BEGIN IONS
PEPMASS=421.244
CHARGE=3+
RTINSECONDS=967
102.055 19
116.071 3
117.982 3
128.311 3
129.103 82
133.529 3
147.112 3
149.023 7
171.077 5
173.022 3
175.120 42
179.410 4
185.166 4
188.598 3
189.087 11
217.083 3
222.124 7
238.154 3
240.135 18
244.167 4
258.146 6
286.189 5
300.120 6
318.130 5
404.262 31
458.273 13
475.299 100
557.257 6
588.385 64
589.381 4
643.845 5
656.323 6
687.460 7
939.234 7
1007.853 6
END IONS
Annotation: 475.299 (y4+), 588.385 (y5+), 175.120 (y1+), 404.262 (y3+), 102.055 (a1+), 240.135 (b2-H2O+), 458.273 (y4-NH3+), 189.087 (int TS), 687.460 (y6+), 300.120 (int TSE-H2O), 258.146 (b2+), 557.257 (b5-H2O+), 656.323 (b6-H2O+), 318.130 (int TSE), 286.189 (y2-NH3+), 171.077 (int TS-H2O), 217.083 (int SE), 238.154 (y4++)
Leading candidate: EKTSEVIATKR (firm)
Modifications: none
Elemental formula: C53H96N16O19
Share of listed intensity explained: 70%
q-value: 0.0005
Precursor neutral mass: 1260.710 Da
Order not shown by the fragments: E1-K2, T3-E5, T9-K10

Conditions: Comparative genomics of bovine digital dermatitis treponemes, human treponemes and a bovine gastrointestinal treponeme, supported by shotgun proteomics of the sequenced strains grown in routine culture. Proteomes were used to confirm expression of genes unique to bovine strains, such as the phosphate utilisation cluster and the mannuronic acid sugar pathway. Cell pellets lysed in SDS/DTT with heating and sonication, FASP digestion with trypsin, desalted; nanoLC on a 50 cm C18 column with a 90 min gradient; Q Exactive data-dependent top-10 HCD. Sample conditions: material: cell pellet. Enzyme used for proteolysis: trypsin. The instrument was Q Exactive.